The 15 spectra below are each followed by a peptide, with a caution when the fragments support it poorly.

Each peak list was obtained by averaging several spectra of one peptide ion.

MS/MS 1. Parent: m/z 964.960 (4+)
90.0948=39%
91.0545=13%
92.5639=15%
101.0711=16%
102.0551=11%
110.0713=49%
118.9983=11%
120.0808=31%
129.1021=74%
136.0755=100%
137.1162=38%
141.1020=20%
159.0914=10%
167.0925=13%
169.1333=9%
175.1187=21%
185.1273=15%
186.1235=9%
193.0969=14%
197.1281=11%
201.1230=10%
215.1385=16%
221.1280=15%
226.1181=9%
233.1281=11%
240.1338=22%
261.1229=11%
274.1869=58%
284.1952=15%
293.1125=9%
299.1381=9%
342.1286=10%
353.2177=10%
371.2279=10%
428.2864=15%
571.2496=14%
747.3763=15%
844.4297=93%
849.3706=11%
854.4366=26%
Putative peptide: KEIPDEVHVDPYLC[Carbamidomethyl]TYYYEINN[Deamidated]QKPPFNDVR
Assignment confidence: outside chance, 35%
Close rivals: KEIPDEVHVDPYLC[Carbamidomethyl]TYYYEIN[Deamidated]NQKPPFNDVR, outside chance, 25%; something else, uncertain, 40%
Peak annotations for the leading candidate: 175.1187: y1; 274.1869: y2; 747.3763: y6; 844.4297: y7; 371.2279: b3; 240.1338: b2-18; 353.2177: b3-18; 233.1281: int PY-28; 261.1229: int PY; 293.1125: int YE; 342.1286: int PDE; 571.2496: int PPFND; 101.0711: Q immonium; 102.0551: E immonium; 110.0713: H immonium; 120.0808: F immonium; 136.0755: Y immonium

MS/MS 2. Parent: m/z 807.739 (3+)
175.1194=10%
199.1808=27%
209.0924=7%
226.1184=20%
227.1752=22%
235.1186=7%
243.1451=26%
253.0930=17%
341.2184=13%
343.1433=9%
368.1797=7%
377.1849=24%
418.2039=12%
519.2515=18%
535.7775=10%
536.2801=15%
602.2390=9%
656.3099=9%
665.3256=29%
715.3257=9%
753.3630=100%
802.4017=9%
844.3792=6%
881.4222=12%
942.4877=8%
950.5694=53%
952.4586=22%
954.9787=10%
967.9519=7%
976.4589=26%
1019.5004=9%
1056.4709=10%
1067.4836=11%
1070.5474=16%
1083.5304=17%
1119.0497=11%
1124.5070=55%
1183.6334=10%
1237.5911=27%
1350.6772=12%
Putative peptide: ILN[Deamidated]KPMNMQLLGDAQPHTGGER
Assignment confidence: probable, 85%
Close rivals: ILNKPMN[Deamidated]MQLLGDAQPHTGGER, outside chance, 15%
Mods: deamidation on N3; Elemental formula: C102H169N31O33S2; Explained intensity: 62%; Organism: Escherichia coli
Peak annotations for the leading candidate: 175.1194: y1; 418.2039: y4; 519.2515: y5; 656.3099: y6; 753.3630: y7; 377.1849: y7^2; 881.4222: y8; 952.4586: y9; 1067.4836: y10; 1124.5070: y11; 1237.5911: y12; 1350.6772: y13; 976.4589: y18^2; 227.1752: b2; 368.1797: y7-18^2; 967.9519: y18-17^2; 199.1808: a2; 226.1184: int QP; 235.1186: int PH; 343.1433: int PMN; 602.2390: int PMNMQ; 715.3257: int PMNMQL

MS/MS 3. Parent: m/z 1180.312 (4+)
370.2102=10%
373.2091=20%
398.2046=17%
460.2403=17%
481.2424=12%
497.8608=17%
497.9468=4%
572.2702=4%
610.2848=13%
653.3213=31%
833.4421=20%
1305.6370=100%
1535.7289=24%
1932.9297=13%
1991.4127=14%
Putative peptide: ISNSTSPTSFVAWGGGAGTTHLN[Deamidated]VQWQPSGGVTEPGSSGSPIYSPEK
Assignment confidence: uncertain, 40%
Close rivals: ISN[Deamidated]STSPTSFVAWGGGAGTTHLNVQWQPSGGVTEPGSSGSPIYSPEK, outside chance, 20%; something else, uncertain, 40%
Peak annotations for the leading candidate: 373.2091: y3; 460.2403: y4; 833.4421: y7; 1305.6370: y13; 653.3213: y13^2; 1535.7289: y15; 1932.9297: y20; 572.2702: b6-18; 398.2046: int PSGGV

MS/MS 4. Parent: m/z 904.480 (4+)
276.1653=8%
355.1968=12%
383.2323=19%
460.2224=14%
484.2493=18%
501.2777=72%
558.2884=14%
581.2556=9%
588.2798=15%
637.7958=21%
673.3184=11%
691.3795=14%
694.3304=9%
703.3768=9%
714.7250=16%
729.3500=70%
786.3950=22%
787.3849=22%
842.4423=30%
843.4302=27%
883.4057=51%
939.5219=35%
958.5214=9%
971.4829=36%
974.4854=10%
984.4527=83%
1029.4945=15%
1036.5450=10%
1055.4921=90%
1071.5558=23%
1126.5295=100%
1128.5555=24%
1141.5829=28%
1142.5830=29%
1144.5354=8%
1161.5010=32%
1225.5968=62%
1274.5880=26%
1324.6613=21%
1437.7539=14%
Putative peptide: IAAGTQTMTVYKPITLLAN[Deamidated]TAAEIAVELGNGQEPK
Assignment confidence: uncertain, 60%
Close rivals: something else, uncertain, 40%
Peak annotations: 501.2777: y4; 558.2884: y5; 729.3500: y7; 842.4423: y8; 971.4829: y9; 1141.5829: y11; 974.4854: b10; 355.1968: y3-18; 484.2493: y4-17; 1437.7539: y14-17; 1036.5450: b20-18^2; 1142.5830: y11+i

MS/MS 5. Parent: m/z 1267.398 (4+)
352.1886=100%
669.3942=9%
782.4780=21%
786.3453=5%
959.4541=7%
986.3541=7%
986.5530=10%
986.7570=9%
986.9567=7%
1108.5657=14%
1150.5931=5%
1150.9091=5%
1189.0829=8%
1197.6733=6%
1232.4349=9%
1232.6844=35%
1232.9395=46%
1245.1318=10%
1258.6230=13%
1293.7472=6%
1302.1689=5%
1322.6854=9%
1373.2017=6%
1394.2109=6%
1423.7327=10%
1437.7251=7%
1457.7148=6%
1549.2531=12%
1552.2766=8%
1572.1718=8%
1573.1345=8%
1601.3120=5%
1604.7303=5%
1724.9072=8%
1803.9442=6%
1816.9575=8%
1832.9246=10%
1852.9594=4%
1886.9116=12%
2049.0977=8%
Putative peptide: IIAVASNIPSDIVPDC[Carbamidomethyl]TVVDLSGQILC[Carbamidomethyl]PGFIDQHVHLIGGGGEAGPTTR
Assignment confidence: uncertain, 60%
Close rivals: something else, uncertain, 40%
Peak annotations: 959.4541: y11; 1322.6854: y14; 1108.5657: y22^2; 1245.1318: y24^2; 1394.2109: y27^2; 1437.7251: y28^2; 1601.3120: y31^2; 1258.6230: y36^3; 669.3942: b7; 782.4780: b8; 1293.7472: b13

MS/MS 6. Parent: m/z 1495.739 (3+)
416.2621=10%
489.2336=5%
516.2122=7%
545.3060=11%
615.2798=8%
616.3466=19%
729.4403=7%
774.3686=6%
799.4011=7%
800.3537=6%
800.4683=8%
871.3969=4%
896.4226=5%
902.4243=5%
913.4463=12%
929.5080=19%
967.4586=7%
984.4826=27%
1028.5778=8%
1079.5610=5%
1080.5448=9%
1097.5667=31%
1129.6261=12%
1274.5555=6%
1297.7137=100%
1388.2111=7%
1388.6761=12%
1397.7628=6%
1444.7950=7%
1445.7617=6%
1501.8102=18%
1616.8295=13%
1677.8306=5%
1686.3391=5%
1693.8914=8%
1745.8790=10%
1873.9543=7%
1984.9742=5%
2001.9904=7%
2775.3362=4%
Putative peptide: IAPASM[Oxidation]EVN[Deamidated]ALPSIADIPLYDADVQQEDGFPATVEALAEQIR
Assignment confidence: probable, 85%
Close rivals: something else, outside chance, 15%
Mods: oxidation on M6 and deamidation on N9; Elemental formula: C197H310N48O69S; Explained intensity: 60%
Peak annotations: 416.2621: y3; 545.3060: y4; 616.3466: y5; 729.4403: y6; 800.4683: y7; 929.5080: y8; 1028.5778: y9; 1129.6261: y10; 1297.7137: y12; 1444.7950: y13; 1501.8102: y14; 1616.8295: y15; 1745.8790: y16; 1873.9543: y17; 2001.9904: y18; 2775.3362: y25; 1686.3391: y31^2; 1984.9742: y18-17; 1677.8306: y31-17^2; 489.2336: int PLYD

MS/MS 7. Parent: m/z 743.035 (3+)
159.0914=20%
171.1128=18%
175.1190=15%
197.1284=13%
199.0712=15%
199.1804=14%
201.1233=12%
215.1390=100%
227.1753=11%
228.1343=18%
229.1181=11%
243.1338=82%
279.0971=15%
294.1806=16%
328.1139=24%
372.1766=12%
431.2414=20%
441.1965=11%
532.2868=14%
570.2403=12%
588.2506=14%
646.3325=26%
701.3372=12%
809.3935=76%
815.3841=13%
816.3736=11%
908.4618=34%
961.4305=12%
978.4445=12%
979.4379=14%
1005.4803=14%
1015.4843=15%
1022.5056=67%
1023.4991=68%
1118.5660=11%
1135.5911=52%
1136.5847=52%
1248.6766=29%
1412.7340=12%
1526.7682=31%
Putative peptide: IEESEIN[Deamidated]YLLNVYNTHFK
Assignment confidence: probable, 90%
Close rivals: IEESEINYLLN[Deamidated]VYNTHFK, outside chance, 10%
Mods: deamidation on N7; Elemental formula: C102H151N23O33; Explained intensity: 82%; Organism: Escherichia coli
Peak annotations for the leading candidate: 294.1806: y2; 431.2414: y3; 532.2868: y4; 646.3325: y5; 809.3935: y6; 908.4618: y7; 1022.5056: y8; 1135.5911: y9; 1248.6766: y10; 1526.7682: y12; 243.1338: b2; 372.1766: b3; 588.2506: b5; 701.3372: b6; 979.4379: b8; 1005.4803: y8-17; 1118.5660: y9-17; 441.1965: b4-18; 570.2403: b5-18; 215.1390: a2; 199.1804: int LL-28; 201.1233: int IN[Deamidated]-28; 227.1753: int LL; 228.1343: int LN; 229.1181: int IN[Deamidated]; 279.0971: int N[Deamidated]Y; 1023.4991: y8+i; 1136.5847: y9+i

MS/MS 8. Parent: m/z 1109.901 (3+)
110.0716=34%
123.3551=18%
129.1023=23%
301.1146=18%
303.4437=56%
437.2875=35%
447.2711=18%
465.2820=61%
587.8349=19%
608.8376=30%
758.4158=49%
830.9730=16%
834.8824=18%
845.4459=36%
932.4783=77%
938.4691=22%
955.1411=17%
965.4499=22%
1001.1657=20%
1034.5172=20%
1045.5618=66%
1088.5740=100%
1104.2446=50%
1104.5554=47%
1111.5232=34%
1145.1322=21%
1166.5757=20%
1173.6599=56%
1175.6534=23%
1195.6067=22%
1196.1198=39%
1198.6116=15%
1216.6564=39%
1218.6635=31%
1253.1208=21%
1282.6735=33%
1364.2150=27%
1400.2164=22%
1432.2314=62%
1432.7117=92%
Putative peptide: IITHPNFN[Deamidated]GN[Deamidated]TLDNDIM[Oxidation]LIKLSSPATLNSR
Assignment confidence: uncertain, 50%
Close rivals: IITHPNFN[Deamidated]GNTLDN[Deamidated]DIM[Oxidation]LIKLSSPATLNSR, outside chance, 35%; something else, outside chance, 15%
Peak annotations for the leading candidate: 758.4158: y7; 845.4459: y8; 932.4783: y9; 1045.5618: y10; 1173.6599: y11; 1195.6067: y22^2; 1253.1208: y23^2; 1034.5172: y28^3; 465.2820: b4; 938.4691: b8; 834.8824: b15^2; 1198.6116: b21^2; 447.2711: b4-18; 437.2875: a4; 1088.5740: prec-64^3; 110.0716: H immonium; 1196.1198: y22^2+i

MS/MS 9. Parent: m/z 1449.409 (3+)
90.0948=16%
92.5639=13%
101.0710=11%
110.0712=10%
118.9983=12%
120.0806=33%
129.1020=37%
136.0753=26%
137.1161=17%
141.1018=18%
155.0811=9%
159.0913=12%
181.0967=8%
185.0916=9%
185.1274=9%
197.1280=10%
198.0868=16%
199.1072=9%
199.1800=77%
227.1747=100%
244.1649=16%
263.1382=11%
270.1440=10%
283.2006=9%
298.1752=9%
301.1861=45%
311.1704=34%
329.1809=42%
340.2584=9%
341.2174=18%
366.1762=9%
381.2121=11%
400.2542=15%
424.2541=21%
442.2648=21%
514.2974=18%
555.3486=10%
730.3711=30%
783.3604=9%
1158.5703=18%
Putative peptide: ILINTPASQGGIGDLYNFKLAPSLTLGCGSWGGNSISENVGPK
Assignment confidence: uncertain, 60%
Close rivals: something else, uncertain, 40%
Peak annotations: 244.1649: y2; 301.1861: y3; 400.2542: y4; 514.2974: y5; 730.3711: y7; 1158.5703: y12; 227.1747: b2; 340.2584: b3; 555.3486: b5; 129.1020: y1-18; 199.1800: a2; 155.0811: int GP; 181.0967: int TP-18; 185.0916: int PS; 185.1274: int LA; 199.1072: int TP; 270.1440: int TPA; 298.1752: int PSL; 311.1704: int INT-18; 329.1809: int INT; 341.2174: int LIN; 442.2648: int LINT; 101.0710: Q immonium; 120.0806: F immonium; 136.0753: Y immonium; 159.0913: W immonium

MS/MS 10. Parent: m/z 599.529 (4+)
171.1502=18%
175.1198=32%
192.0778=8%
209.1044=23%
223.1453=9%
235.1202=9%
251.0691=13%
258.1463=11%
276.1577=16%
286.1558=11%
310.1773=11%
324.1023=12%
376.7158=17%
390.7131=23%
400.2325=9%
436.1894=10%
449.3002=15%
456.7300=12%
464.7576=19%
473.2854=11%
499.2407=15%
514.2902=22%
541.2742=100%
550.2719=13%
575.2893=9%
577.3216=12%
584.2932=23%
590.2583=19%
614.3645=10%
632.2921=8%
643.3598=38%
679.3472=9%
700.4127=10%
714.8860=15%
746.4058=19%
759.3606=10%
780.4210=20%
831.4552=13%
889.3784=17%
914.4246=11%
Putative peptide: IRFPEHC[Carbamidomethyl]GIGIKPC[Carbamidomethyl]SEEGT[Phospho]K
Assignment confidence: uncertain, 50%
Close rivals: IRFPEHC[Carbamidomethyl]GIGIKPC[Carbamidomethyl]S[Phospho]EEGTK, uncertain, 40%
Organism: Escherichia coli
Peak annotations for the leading candidate: 643.3598: b5; 780.4210: b6; 390.7131: b6^2; 499.2407: b8^2; 584.2932: b10^2; 632.2921: y6-98; 889.3784: y8-98; 679.3472: y13-98^2; 759.3606: y14-98^2; 400.2325: b3-17; 575.2893: b10-18^2

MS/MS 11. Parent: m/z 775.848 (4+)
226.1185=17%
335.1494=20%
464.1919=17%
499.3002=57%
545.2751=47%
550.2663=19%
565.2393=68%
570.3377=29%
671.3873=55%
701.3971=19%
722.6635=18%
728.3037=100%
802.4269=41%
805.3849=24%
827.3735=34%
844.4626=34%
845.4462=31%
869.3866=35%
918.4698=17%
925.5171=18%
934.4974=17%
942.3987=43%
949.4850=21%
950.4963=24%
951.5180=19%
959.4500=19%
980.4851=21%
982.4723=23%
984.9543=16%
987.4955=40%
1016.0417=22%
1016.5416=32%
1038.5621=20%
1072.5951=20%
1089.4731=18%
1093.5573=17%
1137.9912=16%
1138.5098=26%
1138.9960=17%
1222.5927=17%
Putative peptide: KDAMVPMGGLLC[Carbamidomethyl]M[Oxidation]KDNSFFDVYTEC[Carbamidomethyl]R
Assignment confidence: uncertain, 60%
Close rivals: KDAMVPM[Oxidation]GGLLC[Carbamidomethyl]MKDNSFFDVYTEC[Carbamidomethyl]R, outside chance, 30%
Peak annotations for the leading candidate: 335.1494: y2; 464.1919: y3; 565.2393: y4; 728.3037: y5; 827.3735: y6; 942.3987: y7; 1089.4731: y8; 545.2751: b5; 226.1185: b2-18

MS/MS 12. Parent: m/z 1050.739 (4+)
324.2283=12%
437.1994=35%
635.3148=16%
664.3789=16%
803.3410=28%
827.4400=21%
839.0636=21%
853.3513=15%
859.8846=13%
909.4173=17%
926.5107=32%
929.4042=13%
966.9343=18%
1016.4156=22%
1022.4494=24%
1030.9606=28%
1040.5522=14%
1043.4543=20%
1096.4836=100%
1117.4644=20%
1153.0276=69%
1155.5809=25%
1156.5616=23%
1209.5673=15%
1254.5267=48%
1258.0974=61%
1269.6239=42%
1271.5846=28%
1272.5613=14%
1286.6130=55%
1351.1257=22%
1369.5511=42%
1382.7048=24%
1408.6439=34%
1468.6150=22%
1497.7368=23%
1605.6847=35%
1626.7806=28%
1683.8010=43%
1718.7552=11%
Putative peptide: IIGATAHYVN[Deamidated]DN[Deamidated]LDEGPIIMQDVIHVDHTYTAEDMMR
Assignment confidence: secure, 99%
Close rivals: none in contention
Mods: deamidation on N10 and deamidation on N12; Elemental formula: C181H279N47O62S3; Explained intensity: 77%; Organism: Escherichia coli
Peak annotations: 437.1994: y3; 853.3513: y7; 1016.4156: y8; 1117.4644: y9; 1254.5267: y10; 1369.5511: y11; 1468.6150: y12; 1605.6847: y13; 803.3410: y13^2; 1718.7552: y14; 859.8846: y14^2; 909.4173: y15^2; 966.9343: y16^2; 1030.9606: y17^2; 1096.4836: y18^2; 1153.0276: y19^2; 1209.5673: y20^2; 1258.0974: y21^2; 839.0636: y21^3; 1286.6130: y22^2; 1351.1257: y23^2; 1408.6439: y24^2; 664.3789: b7; 827.4400: b8; 926.5107: b9; 1156.5616: b11; 1271.5846: b12; 1022.4494: y17-17^2; 324.2283: int PII

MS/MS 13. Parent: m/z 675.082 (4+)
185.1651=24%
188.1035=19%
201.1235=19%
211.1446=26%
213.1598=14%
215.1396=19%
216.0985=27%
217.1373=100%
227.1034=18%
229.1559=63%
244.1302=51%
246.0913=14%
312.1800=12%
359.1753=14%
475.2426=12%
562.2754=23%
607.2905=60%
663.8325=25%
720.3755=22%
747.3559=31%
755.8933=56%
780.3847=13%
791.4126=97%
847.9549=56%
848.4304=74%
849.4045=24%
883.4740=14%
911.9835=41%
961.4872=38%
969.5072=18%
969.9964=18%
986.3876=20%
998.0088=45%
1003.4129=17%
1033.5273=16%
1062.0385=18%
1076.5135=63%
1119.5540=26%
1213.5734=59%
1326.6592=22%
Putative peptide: IMNTN[Deamidated]GAGDGALAALLHDITANSYHR
Assignment confidence: secure, 98%
Close rivals: none in contention
Mods: deamidation on N5; Elemental formula: C114H181N35O39S; Explained intensity: 74%; Organism: Escherichia coli
Peak annotations: 312.1800: y2; 475.2426: y3; 562.2754: y4; 747.3559: y6; 961.4872: y8; 1076.5135: y9; 1213.5734: y10; 607.2905: y10^2; 1326.6592: y11; 663.8325: y11^2; 720.3755: y12^2; 755.8933: y13^2; 791.4126: y14^2; 847.9549: y15^2; 883.4740: y16^2; 911.9835: y17^2; 998.0088: y19^2; 1033.5273: y20^2; 1062.0385: y21^2; 1119.5540: y22^2; 780.3847: y23^3; 359.1753: b3; 1003.4129: b11; 986.3876: b11-17; 217.1373: a2; 188.1035: int NT-28; 215.1396: int IT; 216.0985: int NT; 246.0913: int MN

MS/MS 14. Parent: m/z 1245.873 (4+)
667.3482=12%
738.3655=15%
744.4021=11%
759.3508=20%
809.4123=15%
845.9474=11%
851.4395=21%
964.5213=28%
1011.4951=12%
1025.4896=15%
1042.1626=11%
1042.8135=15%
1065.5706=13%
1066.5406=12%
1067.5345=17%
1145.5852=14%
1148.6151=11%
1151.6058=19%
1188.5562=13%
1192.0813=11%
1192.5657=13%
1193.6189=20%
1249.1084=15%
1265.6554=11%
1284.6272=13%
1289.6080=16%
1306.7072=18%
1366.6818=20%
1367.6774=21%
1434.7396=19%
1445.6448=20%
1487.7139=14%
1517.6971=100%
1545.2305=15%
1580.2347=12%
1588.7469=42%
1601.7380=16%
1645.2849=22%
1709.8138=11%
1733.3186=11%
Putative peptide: ISNAHSQLLTQLQQQLSDN[Deamidated]QSDIDSLRGQIQENQYQLNQVVER
Assignment confidence: probable, 85%
Close rivals: something else, outside chance, 15%
Mods: deamidation on N19; Elemental formula: C208H339N65O77; Explained intensity: 31%; Organism: Escherichia coli
Peak annotations: 744.4021: y6; 1148.6151: y9; 1151.6058: y19^2; 1265.6554: y21^2; 1366.6818: y23^2; 1709.8138: y29^2; 738.3655: b7; 851.4395: b8; 964.5213: b9; 1065.5706: b10; 1193.6189: b11; 1306.7072: b12; 845.9474: b15^2; 1580.2347: y27-18^2

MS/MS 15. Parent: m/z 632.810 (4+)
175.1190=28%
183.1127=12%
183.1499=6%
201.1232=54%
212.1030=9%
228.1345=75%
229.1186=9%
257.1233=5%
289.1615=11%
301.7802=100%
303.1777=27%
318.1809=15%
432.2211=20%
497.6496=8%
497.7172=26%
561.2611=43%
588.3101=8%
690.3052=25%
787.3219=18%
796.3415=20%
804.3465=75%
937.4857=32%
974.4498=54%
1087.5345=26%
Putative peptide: IHNGDMQQTVFGILGINEEEQR
Assignment confidence: probable, 90%
Close rivals: none in contention
Mods: none; Elemental formula: C107H170N32O37S; Explained intensity: 70%; Organism: Escherichia coli
Peak annotations: 175.1190: y1; 303.1777: y2; 432.2211: y3; 561.2611: y4; 690.3052: y5; 804.3465: y6; 974.4498: y8; 1087.5345: y9; 796.3415: b7; 787.3219: y6-17; 183.1127: int TV-18; 201.1232: int TV; 228.1345: int IN; 257.1233: int QQ; 318.1809: int FGI

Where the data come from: The sample was sourced from Escherichia coli. Fragmentation: HCD.